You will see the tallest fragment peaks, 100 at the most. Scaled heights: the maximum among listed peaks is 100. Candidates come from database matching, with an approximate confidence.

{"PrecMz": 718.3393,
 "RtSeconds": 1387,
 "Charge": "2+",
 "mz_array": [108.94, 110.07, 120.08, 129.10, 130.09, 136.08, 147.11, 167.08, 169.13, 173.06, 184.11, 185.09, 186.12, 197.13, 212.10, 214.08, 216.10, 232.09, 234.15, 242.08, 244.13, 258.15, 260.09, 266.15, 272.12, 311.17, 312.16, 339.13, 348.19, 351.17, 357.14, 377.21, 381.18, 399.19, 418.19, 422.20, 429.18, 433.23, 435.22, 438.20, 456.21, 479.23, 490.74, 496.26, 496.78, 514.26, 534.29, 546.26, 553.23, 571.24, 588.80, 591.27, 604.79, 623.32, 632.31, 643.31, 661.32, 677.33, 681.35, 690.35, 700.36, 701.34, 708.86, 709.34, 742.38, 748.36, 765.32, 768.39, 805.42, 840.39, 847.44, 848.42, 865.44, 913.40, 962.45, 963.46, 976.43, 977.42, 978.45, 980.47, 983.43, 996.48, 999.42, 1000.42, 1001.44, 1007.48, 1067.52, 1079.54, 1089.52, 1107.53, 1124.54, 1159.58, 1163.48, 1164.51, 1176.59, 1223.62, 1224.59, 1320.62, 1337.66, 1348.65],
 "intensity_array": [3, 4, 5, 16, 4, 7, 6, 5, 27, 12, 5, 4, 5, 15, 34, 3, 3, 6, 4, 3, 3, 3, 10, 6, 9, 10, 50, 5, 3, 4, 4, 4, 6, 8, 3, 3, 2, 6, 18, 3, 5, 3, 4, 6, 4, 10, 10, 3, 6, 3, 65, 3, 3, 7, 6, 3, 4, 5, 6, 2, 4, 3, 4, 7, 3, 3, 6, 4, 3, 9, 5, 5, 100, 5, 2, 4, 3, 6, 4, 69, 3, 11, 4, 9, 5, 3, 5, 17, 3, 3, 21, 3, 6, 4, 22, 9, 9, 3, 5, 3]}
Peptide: DGSPVDPSFVSNSK
Match probability: 99%
Modified residues: none | Molecular formula: C61H94N16O24 | Calculated mass: 1434.6627 Da | Precursor error: +0.9 ppm | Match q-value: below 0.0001 | Source protein: Uncharacterized protein (Celly_1420, F0RHY3)
Fragment ions: 865.44 is y8, 980.47 is y9, 588.80 is y11 2+, 312.16 is internal PVD, 169.13 is internal PV-CO, 1176.59 is y11, 435.22 is y4, 1079.54 is y10, 129.10 is y1-H2O, 197.13 is internal PV, 173.06 is b2, 260.09 is b3, 534.29 is y5, 399.19 is internal SPVD, 709.34 is parent-H2O 2+, 623.32 is y12-H2O 2+, 632.31 is y12 2+, 681.35 is y6, 147.11 is y1, 232.09 is a3, 433.23 is y8 2+, 553.23 is b6-H2O, 1001.44 is b10, 339.13 is b4-H2O, 456.21 is b5, 848.42 is y8-NH3, 847.44 is y8-H2O, 120.08 is Imm-F, 167.08 is internal SP-H2O, 768.39 is y7, 357.14 is b4, 185.09 is internal SP, 234.15 is y2, 490.74 is y9 2+, 130.09 is y1-NH3, 963.46 is y9-NH3, 348.19 is y3, 438.20 is b5-H2O, 1159.58 is y11-NH3, 643.31 is internal PVDPSF, 242.08 is b3-H2O, 571.24 is b6, 983.43 is b10-H2O, 1320.62 is y13, 418.19 is y4-NH3, 962.45 is y9-H2O

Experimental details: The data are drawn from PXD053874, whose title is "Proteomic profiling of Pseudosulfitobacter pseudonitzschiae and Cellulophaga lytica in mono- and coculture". Organisms in this study: Cellulophaga lytica and Pseudosulfitobacter pseudonitzschiae. Conditions of this sample: material: cells from agar colonies; medium: RMAR agar (1.2% agar). For digestion, trypsin was used. Instrument: Orbitrap Exploris 480; fragmentation: HCD.